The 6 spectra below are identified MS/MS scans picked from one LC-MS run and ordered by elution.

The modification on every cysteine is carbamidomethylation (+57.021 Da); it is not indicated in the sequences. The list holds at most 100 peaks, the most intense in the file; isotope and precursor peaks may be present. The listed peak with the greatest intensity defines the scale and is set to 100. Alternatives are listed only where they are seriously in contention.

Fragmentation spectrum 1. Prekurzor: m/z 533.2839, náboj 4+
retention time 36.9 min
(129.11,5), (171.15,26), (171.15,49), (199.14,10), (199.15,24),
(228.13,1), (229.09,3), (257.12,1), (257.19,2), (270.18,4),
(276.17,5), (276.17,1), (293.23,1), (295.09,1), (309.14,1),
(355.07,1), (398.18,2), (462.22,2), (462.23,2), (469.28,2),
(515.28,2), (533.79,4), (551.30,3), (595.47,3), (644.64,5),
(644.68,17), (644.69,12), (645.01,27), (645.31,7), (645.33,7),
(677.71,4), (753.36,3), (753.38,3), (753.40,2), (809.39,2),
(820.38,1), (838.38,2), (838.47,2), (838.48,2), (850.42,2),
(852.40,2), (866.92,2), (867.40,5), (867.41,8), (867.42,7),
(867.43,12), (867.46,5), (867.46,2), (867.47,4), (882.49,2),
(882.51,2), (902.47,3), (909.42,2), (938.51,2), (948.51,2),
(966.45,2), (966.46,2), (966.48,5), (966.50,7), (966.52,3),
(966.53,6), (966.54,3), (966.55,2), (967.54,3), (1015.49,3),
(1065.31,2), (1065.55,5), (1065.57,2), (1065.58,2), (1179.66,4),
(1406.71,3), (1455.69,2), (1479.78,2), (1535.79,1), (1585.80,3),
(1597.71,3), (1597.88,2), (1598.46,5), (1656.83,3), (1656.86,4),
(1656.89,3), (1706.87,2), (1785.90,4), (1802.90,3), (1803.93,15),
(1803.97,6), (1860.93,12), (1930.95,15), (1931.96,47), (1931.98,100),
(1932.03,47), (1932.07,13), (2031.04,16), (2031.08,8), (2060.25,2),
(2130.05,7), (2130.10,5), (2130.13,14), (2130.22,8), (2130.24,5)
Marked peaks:
462.22,y(4)
753.38,y(6) +YK
867.42,y(7) +N
966.48,y(8) +V
1065.55,y(9) +V
1406.71,y(12) +PMI
1706.87,y(15) +GDK
1803.93,y(16) +P
902.47,y(16)^2+
1860.93,y(17) +G
1931.98,y(18) +A
966.50,y(18)^2+
2031.08,y(19) +V
199.15,b(2) +VV
270.18,b(3) +A
1065.57,b(11)
1785.90,y(16)-H2O
171.15,a(2)
2130.13,p
228.13,internal-VAG
Peptide: VVAGPGDKPMIVVNYKGEEK
ID confidence: 99%
Also possible: n/a
Calculated monoisotopic mass: 2129.1191 Da; Precursor mass error: -5.9 ppm; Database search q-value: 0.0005; Organism: Gossypium hirsutum

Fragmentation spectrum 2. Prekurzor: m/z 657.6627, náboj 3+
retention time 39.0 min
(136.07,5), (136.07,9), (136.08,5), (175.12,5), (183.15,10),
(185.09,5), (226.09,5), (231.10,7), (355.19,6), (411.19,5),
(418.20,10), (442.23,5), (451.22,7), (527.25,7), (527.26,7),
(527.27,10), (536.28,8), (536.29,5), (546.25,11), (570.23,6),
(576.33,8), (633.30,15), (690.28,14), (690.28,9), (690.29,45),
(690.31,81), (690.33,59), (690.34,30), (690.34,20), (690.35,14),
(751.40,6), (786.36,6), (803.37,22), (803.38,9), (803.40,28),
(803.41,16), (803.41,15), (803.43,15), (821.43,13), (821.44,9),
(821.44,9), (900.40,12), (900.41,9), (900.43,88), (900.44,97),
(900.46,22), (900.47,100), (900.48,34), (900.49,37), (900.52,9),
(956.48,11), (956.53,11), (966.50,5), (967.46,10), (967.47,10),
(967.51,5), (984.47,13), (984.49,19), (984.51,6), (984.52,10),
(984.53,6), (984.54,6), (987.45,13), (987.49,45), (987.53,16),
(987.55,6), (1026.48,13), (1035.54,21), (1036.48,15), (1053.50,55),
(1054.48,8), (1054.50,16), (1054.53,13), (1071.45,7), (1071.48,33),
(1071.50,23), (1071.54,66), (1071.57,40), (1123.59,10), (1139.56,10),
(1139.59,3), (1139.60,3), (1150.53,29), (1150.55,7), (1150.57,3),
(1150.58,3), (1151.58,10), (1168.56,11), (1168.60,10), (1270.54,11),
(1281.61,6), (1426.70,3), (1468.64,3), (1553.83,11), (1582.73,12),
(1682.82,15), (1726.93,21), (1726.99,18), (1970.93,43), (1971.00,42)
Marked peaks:
175.12,y(1) +R
633.30,y(6)
690.31,y(7) +G
803.40,y(8) +L
900.46,y(9) +P
987.49,y(10) +S
1150.55,y(11) +Y
821.43,b(8)
984.49,b(9) +Y
1071.54,b(10) +S
1168.56,b(11) +P
1682.82,b(16)
786.36,y(8)-NH3
803.41,b(8)-H2O
967.46,b(9)-NH3
1053.50,b(10)-H2O
1054.48,b(10)-NH3
527.26,b(10)-H2O^2+
1150.57,b(11)-H2O
136.07,imm(Y)
1054.50,b(10)-H2O 13C
Peptide: QNGIHVTAYSPLGSQEGGR
ID confidence: 90%
Also possible: n/a
Calculated monoisotopic mass: 1969.9606 Da; Precursor mass error: +2.9 ppm; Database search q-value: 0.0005

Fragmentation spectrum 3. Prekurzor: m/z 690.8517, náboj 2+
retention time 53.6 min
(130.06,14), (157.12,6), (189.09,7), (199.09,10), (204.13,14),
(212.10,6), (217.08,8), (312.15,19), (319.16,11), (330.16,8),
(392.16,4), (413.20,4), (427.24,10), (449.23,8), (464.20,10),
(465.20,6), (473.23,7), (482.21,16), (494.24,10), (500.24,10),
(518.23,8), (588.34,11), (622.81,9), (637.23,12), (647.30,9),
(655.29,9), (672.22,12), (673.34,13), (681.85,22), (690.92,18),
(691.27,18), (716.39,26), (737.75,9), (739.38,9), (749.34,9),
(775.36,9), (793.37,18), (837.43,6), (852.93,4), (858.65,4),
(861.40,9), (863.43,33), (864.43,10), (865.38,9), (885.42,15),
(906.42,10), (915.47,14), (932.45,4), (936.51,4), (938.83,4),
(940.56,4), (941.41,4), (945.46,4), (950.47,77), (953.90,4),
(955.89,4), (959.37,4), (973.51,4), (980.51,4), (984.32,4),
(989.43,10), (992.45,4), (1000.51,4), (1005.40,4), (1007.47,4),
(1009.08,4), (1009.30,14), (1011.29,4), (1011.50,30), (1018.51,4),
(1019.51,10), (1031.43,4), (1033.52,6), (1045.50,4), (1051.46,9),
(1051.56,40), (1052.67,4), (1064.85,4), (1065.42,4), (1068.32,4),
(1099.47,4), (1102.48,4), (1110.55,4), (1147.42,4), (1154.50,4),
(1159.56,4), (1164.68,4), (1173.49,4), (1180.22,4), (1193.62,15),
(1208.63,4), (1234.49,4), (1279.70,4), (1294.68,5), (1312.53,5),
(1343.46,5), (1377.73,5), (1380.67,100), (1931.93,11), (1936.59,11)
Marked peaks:
319.16,y(3) +DGK
588.34,y(6) +GVL
716.39,y(7) +Q
1051.56,y(10) +TSF
217.08,b(2) +ES
330.16,b(3) +I
793.37,b(7)
1033.52,y(10)-H2O
312.15,b(3)-H2O
413.20,b(4)-H2O
500.24,b(5)-H2O
647.30,b(6)-H2O
775.36,b(7)-H2O
932.45,b(9)-NH3
1045.50,b(10)-NH3
1159.56,b(11)-H2O
189.09,a(2)
681.85,p-H2O^2+
Peptide: ESITSFQGVLDGK
ID confidence: 99%
Also possible: n/a
Calculated monoisotopic mass: 1379.6933 Da; Precursor mass error: -3.2 ppm; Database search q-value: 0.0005

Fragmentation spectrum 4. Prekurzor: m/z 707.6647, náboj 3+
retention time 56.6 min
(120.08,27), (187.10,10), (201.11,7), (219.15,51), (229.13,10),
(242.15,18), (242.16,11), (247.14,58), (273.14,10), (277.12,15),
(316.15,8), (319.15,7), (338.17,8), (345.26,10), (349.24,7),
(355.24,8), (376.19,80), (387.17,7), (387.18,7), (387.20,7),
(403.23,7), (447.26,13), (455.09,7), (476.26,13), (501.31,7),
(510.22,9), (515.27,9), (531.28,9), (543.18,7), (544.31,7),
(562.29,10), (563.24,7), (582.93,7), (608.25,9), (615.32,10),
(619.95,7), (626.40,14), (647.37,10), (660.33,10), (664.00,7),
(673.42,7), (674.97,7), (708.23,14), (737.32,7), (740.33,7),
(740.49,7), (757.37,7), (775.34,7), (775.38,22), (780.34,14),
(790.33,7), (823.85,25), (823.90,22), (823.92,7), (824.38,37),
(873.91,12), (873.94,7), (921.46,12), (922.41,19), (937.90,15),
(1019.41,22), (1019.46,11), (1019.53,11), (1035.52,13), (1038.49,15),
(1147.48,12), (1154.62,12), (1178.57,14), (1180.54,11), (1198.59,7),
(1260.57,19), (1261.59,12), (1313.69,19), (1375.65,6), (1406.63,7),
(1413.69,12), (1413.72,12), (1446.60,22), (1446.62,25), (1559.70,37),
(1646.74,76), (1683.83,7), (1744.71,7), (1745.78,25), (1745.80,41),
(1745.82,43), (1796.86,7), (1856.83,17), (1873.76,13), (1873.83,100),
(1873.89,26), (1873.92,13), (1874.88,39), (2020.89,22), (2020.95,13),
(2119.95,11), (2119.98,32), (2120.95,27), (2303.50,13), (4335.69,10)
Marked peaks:
790.33,y(6)
1019.41,y(9) +GGD
510.22,y(9)^2+
1147.48,y(10) +Q
1260.57,y(11) +L
1446.62,y(13) +AD
1559.70,y(14) +L
780.34,y(14)^2+
1646.74,y(15) +S
1745.82,y(16) +V
1874.88,y(17) +E
247.14,b(2) +VF
376.19,b(3) +E
562.29,b(5) +VS
387.17,y(6)-NH3^2+
1856.83,y(17)-H2O
1198.59,b(12)-H2O
219.15,a(2)
120.08,imm(F)
Peptide: VFEVSLADLQGGDEDHAYR
ID confidence: 99%
Also possible: n/a
Calculated monoisotopic mass: 2119.9811 Da; Precursor mass error: -4.1 ppm; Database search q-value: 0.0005

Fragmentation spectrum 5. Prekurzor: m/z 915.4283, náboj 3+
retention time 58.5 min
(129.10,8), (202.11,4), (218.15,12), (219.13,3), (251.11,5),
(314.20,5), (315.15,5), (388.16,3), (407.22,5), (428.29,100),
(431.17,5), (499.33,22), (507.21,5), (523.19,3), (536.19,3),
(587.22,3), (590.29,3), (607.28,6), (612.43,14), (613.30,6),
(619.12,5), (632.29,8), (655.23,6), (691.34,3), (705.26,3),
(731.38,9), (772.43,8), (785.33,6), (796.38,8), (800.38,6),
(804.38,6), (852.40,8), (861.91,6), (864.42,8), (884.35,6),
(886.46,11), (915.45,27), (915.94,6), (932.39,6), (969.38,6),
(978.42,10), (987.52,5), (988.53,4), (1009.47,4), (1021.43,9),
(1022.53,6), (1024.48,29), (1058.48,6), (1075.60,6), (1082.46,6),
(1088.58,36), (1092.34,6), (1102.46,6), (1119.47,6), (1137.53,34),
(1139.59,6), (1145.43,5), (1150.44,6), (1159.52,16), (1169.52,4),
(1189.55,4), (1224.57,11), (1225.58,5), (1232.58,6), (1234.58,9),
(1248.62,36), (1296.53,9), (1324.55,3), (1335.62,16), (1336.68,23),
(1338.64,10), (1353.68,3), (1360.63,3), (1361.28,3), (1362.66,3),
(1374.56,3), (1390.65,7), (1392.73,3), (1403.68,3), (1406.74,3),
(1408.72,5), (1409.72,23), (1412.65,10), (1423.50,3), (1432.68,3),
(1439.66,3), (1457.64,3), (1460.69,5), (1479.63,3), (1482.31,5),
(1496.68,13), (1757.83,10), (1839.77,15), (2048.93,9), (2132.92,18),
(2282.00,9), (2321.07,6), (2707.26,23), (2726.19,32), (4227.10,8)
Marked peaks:
218.15,y(2) +AK
428.29,y(4) +PL
772.43,y(7) +CLA
987.52,y(9) +TN
1088.58,y(10) +T
1248.62,y(11) +C
1335.62,y(12) +S
804.38,y(15)^2+ +SNA
1024.48,b(8)
1137.53,b(9) +I
1224.57,b(10) +S
1338.64,b(11) +N
1496.68,b(13) +AS
2132.92,b(18)
129.10,y(1)-H2O
852.40,y(16)-NH3^2+
2321.07,y(21)-NH3
1479.63,b(13)-NH3
978.42,b(17)-NH3^2+
388.16,internal-NCL
988.53,y(9) 13C
1225.58,b(10) 13C
Peptide: DYKPEYDIISNASCTTNCLAPLAK
ID confidence: 90%
Also possible: n/a
Calculated monoisotopic mass: 2743.2833 Da; Precursor mass error: -7.4 ppm; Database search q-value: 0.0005

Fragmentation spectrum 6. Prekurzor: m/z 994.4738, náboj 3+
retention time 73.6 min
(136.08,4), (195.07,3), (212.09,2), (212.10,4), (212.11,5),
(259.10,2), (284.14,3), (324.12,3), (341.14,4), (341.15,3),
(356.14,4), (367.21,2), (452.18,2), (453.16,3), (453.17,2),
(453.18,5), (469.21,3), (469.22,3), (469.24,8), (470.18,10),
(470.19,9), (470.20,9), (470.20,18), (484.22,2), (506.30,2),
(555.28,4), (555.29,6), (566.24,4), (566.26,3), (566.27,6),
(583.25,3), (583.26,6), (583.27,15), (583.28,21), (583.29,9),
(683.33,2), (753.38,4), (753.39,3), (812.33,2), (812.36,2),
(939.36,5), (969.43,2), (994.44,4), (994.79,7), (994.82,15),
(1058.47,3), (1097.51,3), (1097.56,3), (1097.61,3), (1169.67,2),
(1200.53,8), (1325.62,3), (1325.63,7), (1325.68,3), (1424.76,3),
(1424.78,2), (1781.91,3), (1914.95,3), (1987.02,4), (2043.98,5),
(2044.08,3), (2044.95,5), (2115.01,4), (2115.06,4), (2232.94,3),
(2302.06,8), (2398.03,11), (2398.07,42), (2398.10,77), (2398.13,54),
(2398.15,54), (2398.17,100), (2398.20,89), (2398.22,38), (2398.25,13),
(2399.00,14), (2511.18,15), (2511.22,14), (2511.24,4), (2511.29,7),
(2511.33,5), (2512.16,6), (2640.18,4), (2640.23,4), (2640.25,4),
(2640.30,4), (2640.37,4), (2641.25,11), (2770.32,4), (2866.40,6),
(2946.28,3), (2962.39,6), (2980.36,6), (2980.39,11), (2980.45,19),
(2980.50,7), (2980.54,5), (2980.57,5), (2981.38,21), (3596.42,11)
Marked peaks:
753.38,y(6)
1097.56,y(10)
1325.68,y(12) +VE
2044.95,y(19)
2302.06,y(21) +WA
2641.25,y(24) +EIP
2770.32,y(25) +E
212.11,b(2) +NP
341.15,b(3) +E
470.19,b(4) +E
583.28,b(5) +I
195.07,b(2)-NH3
324.12,b(3)-NH3
452.18,b(4)-H2O
453.16,b(4)-NH3
566.26,b(5)-NH3
555.28,a(5)
136.08,imm(Y)
Peptide: NPEEIPWAEAGAEYVVESTGVFTDKDK
ID confidence: 90%
Also possible: n/a
Calculated monoisotopic mass: 2980.3978 Da; Precursor mass error: +0.6 ppm; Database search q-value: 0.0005; Organism: Gossypium hirsutum

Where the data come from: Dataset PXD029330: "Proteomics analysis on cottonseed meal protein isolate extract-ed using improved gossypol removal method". Sampled organism(s): Gossypium hirsutum. Conditions of this sample: material: cottonseed meal protein isolate; treatment: gossypol removal (phosphoric acid in ethanol). Protease used: trypsin. The mass spectrometer used for acquisition was TripleTOF 6600.